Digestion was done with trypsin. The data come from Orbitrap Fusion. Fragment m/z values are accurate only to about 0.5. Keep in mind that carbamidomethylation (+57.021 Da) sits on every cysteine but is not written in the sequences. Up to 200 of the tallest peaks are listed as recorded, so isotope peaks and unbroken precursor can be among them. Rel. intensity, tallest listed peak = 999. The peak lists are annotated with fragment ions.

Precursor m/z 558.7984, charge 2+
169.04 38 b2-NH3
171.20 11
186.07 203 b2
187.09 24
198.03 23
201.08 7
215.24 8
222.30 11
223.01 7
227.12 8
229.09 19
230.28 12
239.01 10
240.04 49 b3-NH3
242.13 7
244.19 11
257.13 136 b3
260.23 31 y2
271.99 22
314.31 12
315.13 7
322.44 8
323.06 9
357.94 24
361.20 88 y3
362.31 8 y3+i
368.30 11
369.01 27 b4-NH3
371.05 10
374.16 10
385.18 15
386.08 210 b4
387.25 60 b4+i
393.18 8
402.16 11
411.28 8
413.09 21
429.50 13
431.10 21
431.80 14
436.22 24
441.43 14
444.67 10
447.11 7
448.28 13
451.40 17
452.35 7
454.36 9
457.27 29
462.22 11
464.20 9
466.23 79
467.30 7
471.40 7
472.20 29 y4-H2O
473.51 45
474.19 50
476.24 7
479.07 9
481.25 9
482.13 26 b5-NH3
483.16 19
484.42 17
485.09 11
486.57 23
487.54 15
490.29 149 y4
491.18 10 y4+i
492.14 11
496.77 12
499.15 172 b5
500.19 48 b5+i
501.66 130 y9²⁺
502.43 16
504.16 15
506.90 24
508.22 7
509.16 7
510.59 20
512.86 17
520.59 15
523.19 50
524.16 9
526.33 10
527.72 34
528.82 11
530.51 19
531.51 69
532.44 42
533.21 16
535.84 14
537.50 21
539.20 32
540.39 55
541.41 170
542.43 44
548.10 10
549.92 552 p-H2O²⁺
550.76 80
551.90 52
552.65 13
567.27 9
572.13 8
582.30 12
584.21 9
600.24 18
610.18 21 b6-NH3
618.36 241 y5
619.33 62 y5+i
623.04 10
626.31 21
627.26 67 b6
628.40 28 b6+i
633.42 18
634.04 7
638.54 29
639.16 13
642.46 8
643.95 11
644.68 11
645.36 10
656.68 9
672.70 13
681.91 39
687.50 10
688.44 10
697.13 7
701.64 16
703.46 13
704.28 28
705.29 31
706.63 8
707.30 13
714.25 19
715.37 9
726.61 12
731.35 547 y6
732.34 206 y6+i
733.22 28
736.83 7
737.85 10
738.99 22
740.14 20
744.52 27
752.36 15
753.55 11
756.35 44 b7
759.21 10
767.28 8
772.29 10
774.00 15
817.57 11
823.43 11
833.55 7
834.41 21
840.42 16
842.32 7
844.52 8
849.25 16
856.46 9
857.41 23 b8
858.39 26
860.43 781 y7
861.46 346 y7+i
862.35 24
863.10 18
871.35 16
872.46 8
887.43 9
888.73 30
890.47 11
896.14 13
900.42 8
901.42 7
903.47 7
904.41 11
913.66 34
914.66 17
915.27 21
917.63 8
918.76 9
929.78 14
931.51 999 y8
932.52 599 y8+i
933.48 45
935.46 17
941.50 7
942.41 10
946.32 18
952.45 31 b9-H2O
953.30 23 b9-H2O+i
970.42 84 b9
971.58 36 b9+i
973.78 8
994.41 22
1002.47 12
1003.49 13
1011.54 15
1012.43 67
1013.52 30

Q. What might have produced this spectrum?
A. NAAELQETLK
Probability correct: 99%

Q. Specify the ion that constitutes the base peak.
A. The peak at m/z 931.51 is the ion y8, which here means the last 8 residues (AELQETLK), charge 1+.

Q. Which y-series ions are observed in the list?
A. y2, y3, y4, y5, y6, y7, y8 and y9.

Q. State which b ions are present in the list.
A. b2, b3, b4, b5, b6, b7, b8 and b9.